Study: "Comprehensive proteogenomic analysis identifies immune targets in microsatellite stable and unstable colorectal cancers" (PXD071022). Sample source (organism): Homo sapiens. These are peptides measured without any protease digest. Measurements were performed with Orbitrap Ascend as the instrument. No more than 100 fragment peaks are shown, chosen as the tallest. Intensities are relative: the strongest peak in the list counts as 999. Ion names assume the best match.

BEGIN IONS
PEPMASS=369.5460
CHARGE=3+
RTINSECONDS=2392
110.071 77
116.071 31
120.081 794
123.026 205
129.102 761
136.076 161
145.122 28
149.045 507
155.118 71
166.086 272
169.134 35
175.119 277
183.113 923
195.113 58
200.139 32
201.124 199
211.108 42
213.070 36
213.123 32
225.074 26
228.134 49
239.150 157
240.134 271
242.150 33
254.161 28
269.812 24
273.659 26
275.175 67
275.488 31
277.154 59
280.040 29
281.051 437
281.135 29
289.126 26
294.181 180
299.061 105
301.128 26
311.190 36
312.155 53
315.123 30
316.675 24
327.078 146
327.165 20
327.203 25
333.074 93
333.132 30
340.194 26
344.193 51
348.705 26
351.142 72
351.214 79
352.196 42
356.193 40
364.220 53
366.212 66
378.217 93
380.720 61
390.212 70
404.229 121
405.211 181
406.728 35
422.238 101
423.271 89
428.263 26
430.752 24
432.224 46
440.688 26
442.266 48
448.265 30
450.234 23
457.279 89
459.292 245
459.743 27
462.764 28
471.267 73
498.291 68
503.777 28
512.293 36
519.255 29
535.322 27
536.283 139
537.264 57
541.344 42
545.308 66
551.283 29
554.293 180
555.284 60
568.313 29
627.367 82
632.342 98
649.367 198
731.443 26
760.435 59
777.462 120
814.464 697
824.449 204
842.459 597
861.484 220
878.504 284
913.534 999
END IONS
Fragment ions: {"120.081": "imm(F)", "878.504": "y7", "166.086": "y1", "861.484": "y7-NH3", "201.124": "a2", "649.367": "y5", "405.211": "y3-NH3", "554.293": "b5-H2O", "294.181": "y2", "404.229": "y3-H2O", "777.462": "y6", "422.238": "y3", "632.342": "y5-NH3", "457.279": "int(TKNL)", "471.267": "b8²⁺", "380.720": "y6-NH3²⁺", "555.284": "b5-NH3", "760.435": "y6-NH3", "277.154": "y2-NH3", "312.155": "b3-H2O", "344.193": "int(TKN)", "211.108": "b2-H2O", "356.193": "int(NLQ)", "462.764": "b8-NH3²⁺", "535.322": "y4", "316.675": "y5-NH3²⁺", "430.752": "y7-H2O²⁺"}
Possible identities:
1) EVTKNLQKF - 0.99
Modified residues: none; Monoisotopic mass: 1105.6132 Da; Share of listed intensity explained: 28%; Precursor neutral mass: 1105.616 Da